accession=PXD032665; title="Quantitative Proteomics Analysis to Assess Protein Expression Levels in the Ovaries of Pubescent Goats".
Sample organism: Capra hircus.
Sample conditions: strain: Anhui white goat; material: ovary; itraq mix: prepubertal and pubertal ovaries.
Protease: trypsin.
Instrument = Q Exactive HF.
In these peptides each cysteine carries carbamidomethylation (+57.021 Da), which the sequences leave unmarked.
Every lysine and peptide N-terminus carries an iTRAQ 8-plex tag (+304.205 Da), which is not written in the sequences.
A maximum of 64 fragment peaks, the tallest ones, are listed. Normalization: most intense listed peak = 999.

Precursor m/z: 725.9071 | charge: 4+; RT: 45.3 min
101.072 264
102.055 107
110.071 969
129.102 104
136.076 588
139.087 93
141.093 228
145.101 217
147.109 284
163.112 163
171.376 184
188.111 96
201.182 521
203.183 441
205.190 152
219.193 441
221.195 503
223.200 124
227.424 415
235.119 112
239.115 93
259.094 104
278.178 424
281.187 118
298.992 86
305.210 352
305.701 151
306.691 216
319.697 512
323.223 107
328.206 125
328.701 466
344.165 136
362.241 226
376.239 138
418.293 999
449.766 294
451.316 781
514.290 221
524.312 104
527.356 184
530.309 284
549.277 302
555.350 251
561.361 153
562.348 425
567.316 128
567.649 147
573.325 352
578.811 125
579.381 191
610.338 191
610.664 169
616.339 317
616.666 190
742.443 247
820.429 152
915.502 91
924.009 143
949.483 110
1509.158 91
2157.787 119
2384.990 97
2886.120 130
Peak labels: [(418.293, "b1"), (110.071, "imm(H)"), (451.316, "y1"), (136.076, "imm(Y)"), (319.697, "b3-H2O²⁺"), (328.701, "b3²⁺"), (562.348, "y2-NH3"), (278.178, "b2²⁺"), (305.210, "cleaved tag"), (573.325, "b9³⁺"), (616.339, "b10³⁺"), (449.766, "b5²⁺"), (530.309, "b8³⁺"), (101.072, "imm(Q)"), (555.350, "b2"), (742.443, "y3"), (514.290, "b6²⁺"), (579.381, "y2"), (527.356, "a2"), (561.361, "y2-H2O"), (820.429, "int EEEK"), (924.009, "b10²⁺"), (376.239, "b4-H2O²⁺"), (578.811, "b7²⁺"), (102.055, "imm(E)"), (259.094, "int EE"), (239.115, "int HT"), (915.502, "b10-NH3²⁺")]
Top candidate: LHTLEEEKEELAQYQK
Conf.: 0.99
Other possibilities: none
Matched intensity: 57% | Precursor neutral mass: 2899.599 Da